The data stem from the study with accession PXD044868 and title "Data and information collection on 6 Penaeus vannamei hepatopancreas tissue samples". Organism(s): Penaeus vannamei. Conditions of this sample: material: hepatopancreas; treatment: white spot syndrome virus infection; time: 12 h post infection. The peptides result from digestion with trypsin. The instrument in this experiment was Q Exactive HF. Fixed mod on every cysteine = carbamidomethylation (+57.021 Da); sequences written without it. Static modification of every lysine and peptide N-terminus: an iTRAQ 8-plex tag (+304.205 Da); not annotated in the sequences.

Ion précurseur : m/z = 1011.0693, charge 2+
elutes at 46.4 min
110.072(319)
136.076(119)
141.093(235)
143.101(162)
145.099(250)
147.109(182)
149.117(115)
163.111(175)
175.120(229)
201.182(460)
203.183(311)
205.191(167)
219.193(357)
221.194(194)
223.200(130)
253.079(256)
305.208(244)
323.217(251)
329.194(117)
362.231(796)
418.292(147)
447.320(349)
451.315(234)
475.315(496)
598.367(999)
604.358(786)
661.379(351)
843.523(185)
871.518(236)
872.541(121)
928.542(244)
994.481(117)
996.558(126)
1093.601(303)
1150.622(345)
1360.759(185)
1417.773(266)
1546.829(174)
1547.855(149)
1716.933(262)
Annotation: y6 at 598.367; b1 at 362.231; b3 at 604.358; b2 at 475.315; b4 at 661.379; a2 at 447.320; y12 at 1150.622; y11 at 1093.601; y15 at 1417.773; b7 at 928.542; b6 at 871.518; y1 at 175.120; a6 at 843.523; y14 at 1360.759; y16 at 1546.829; y10 at 996.558; y3 at 329.194
Rank 1: GIEGPIGPP[+15.9949]GIDGVLGPR 70%; alternatively something unlisted 30%
Observed mass: 2020.124 Da